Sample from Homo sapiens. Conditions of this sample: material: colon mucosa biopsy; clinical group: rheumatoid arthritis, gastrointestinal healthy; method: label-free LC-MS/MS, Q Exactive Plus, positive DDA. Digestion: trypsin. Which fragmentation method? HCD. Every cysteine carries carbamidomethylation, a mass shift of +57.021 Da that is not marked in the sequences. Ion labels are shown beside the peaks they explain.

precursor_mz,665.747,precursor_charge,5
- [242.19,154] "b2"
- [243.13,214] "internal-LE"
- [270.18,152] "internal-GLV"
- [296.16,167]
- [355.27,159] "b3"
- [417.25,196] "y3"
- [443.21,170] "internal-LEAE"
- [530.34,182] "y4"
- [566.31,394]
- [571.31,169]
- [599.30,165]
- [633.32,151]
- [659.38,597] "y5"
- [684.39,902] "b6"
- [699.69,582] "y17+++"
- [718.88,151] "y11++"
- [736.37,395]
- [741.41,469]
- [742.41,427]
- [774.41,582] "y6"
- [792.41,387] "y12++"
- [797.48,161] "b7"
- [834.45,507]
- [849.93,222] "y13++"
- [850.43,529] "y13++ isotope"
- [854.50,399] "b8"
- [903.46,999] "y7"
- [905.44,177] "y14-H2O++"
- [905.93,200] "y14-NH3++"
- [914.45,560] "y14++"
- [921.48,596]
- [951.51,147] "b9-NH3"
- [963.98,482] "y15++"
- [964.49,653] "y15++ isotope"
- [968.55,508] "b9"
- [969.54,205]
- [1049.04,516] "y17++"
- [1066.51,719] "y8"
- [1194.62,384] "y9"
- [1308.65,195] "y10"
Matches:
1. LKLEAELGNMQGLVEDFKNKYEDEINKR via the M+1 peak | 90%
PTMs: none
Chemical formula: C145H235N39O48S
Monoisotopic mass: 3322.6867 Da
Share of listed intensity explained: 76%